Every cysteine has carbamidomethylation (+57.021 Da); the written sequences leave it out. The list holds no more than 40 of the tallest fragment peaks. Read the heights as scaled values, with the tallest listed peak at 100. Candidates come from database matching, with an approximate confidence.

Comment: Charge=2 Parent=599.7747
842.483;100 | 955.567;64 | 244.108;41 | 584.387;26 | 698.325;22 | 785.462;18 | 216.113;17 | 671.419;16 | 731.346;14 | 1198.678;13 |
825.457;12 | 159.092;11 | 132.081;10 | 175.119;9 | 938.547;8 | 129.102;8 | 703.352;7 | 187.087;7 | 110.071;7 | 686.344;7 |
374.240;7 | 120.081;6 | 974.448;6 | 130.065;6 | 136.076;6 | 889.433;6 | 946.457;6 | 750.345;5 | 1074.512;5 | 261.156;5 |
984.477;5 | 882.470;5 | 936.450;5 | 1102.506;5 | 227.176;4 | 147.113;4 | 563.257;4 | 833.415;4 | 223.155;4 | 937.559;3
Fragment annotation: y(1) (175.12) | y(6) (750.35) | y(6)-CH4SO (686.34) | y(7)-CH4SO (833.42) | imm F (120.08)
Call: ETAFGEEIM[Oxidation]R - 0.60 or other - 0.40
Observed mass: 1197.535 Da
Likely also present: GWLGNSPALKR [z=2] - b(2) (244.11) | y(5) (584.39) | y(6) (671.42) | y(7) (785.46) | y(8) (842.48) | y(9) (955.57)

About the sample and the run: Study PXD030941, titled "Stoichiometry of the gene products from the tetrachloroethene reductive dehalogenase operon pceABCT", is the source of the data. The digest was prepared with trypsin. Analysis was carried out on Orbitrap Exploris 480.